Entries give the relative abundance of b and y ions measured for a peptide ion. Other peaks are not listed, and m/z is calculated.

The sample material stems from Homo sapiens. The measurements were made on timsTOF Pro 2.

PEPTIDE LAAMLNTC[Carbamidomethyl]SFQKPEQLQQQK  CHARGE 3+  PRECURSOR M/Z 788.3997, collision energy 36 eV
(256.166, 91.8) b3
(387.206, 51.1) b4
(499.767, 9.7) y8 2+
(500.290, 53.4) b5
(563.814, 45.5) y9 2+
(627.844, 42.5) y10 2+
(644.373, 41.8) y5
(683.336, 70.2) b12 2+
(701.378, 100.0) y11 2+
(715.381, 38.8) b7
(744.894, 62.0) y12 2+
(824.909, 64.2) y13 2+
(875.411, 42.9) b8
(875.433, 32.8) y14 2+
(932.455, 38.1) y15 2+
(988.997, 62.3) y16 2+
(998.527, 28.4) y8
(1054.517, 47.4) y17 2+
(1090.035, 86.6) y18 2+
(1125.554, 39.6) y19 2+
(1237.570, 23.5) b11

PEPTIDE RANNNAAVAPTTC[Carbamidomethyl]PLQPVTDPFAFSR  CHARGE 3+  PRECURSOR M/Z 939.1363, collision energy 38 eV
(409.219, 54.9) y3
(490.257, 89.6) b10 2+
(568.790, 59.3) y10 2+
(641.311, 62.6) b6
(712.349, 35.2) b7
(737.888, 38.5) y13 2+
(811.417, 66.5) b8
(840.418, 80.8) b16 2+
(882.454, 93.9) b9
(940.452, 100.0) y8
(967.477, 87.9) y17 2+
(1080.554, 54.9) b11
(1136.573, 64.3) y10
(1181.602, 39.6) b12
(1264.632, 22.5) y11
(1341.633, 37.9) b13

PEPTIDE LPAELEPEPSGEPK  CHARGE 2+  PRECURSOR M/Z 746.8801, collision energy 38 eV
(244.166, 32.2) y2
(411.224, 35.9) b4
(430.230, 28.9) y4
(517.262, 31.1) y5
(524.308, 100.0) b5
(614.314, 38.1) y6
(653.350, 50.9) b6
(743.357, 28.9) y7
(840.410, 63.7) y8
(879.446, 37.7) b8
(969.452, 51.3) y9
(1082.536, 29.7) y10
(1211.579, 24.9) y11
(1249.595, 29.7) b12

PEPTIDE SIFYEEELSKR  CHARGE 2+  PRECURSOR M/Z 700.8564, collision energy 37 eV
(348.192, 40.6) b3
(390.246, 39.6) y3
(503.330, 52.7) y4
(511.255, 57.1) b4
(632.373, 87.5) y5
(761.415, 63.4) y6
(890.458, 100.0) y7
(1053.521, 46.9) y8
(1200.589, 52.7) y9

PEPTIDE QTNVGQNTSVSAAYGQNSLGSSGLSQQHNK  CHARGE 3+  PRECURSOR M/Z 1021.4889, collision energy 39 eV
(443.225, 37.3) b4
(571.781, 100.0) y11 2+
(628.305, 26.7) b6
(654.332, 49.8) y5
(742.348, 27.1) b7
(821.401, 89.4) y16 2+
(843.396, 54.2) b8
(854.448, 40.0) y7
(902.932, 48.0) y17 2+
(911.469, 50.2) y8
(998.501, 38.7) y9
(1017.485, 22.7) y20 2+
(1029.496, 28.4) b10
(1116.528, 25.3) b11
(1218.081, 42.7) y24 2+
(1310.621, 65.3) y26 2+

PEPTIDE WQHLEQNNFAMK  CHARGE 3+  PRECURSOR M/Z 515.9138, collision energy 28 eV
(278.153, 75.8) y2
(496.259, 57.6) y4
(565.288, 61.4) b4
(610.302, 81.1) y5
(680.327, 100.0) y11 2+
(694.331, 86.4) b5
(724.345, 64.4) y6
(822.389, 85.6) b6
(852.403, 40.9) y7
(936.432, 48.5) b7
(981.446, 17.4) y8

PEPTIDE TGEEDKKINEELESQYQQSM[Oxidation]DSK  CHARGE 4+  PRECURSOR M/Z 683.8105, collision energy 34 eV
(496.207, 40.1) y4
(583.239, 57.2) y5
(637.299, 72.8) b11 2+
(711.298, 52.5) y6
(758.362, 100.0) b13 2+
(801.878, 63.0) b14 2+
(865.908, 37.7) b15 2+
(947.439, 53.7) b16 2+
(1002.420, 54.9) y8
(1144.548, 36.2) b10
(1386.675, 19.8) b12

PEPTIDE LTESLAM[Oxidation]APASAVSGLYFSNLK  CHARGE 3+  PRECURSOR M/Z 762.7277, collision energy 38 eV
(215.139, 44.3) b2
(461.272, 72.4) y4
(514.774, 61.6) y9 2+
(544.298, 36.2) b5
(608.340, 33.0) y5
(727.388, 65.4) y14 2+
(762.370, 45.9) b7
(771.404, 72.4) y6
(833.407, 58.9) b8
(884.488, 41.1) y7
(930.460, 100.0) b9
(1028.541, 35.1) y9

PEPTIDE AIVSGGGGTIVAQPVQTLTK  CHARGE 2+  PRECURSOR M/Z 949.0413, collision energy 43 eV
(248.160, 15.7) y2
(284.197, 41.4) b3
(361.245, 15.3) y3
(371.229, 34.4) b4
(428.250, 21.0) b5
(462.292, 31.9) y4
(485.272, 18.7) b6
(542.293, 35.0) b7
(590.351, 45.8) y5
(599.315, 10.6) b8
(689.419, 19.3) y6
(700.362, 42.7) b9
(786.472, 100.0) y7
(813.446, 28.7) b10
(912.515, 30.2) b11
(914.531, 64.8) y8
(983.552, 32.6) b12
(985.568, 66.9) y9
(1084.636, 30.8) y10
(1111.611, 18.4) b13
(1197.720, 7.6) y11
(1298.768, 8.0) y12
(1355.789, 12.1) y13
(1412.811, 11.5) y14
(1435.790, 7.1) b16
(1469.832, 8.0) y15
(1526.854, 13.7) y16
(1613.886, 13.4) y17